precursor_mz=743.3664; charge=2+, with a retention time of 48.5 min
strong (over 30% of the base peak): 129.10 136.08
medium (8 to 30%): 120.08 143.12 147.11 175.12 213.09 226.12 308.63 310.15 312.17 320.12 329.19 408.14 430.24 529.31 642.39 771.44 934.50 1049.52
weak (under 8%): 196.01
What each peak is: imm. Y (136.08) | y1 (175.12) | y3-NH3 (312.17) | b3-H2O (320.12) | y3 (329.19) | int(DYE) (408.14) | y4 (430.24) | y5 (529.31) | y6 (642.39) | y7 (771.44) | y8 (934.50) | y9 (1049.52)
First choice: SSYVDYELVTPGR (99%)
Theoretical neutral mass: 1484.7147 Da
Error: +2.4 ppm
Matched intensity: 74%
Cleavages seen: 8 of 12
Precursor neutral mass: 1484.718 Da
Order taken from the database: S1-V4, P11-G12

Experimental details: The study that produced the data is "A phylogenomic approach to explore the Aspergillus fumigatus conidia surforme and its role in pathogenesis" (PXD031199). Experimental condition: material: conidial surface peptides (trypsin shaving); medium: potato dextrose agar. Peptides were produced with trypsin as the protease. The instrument used was Q Exactive HF.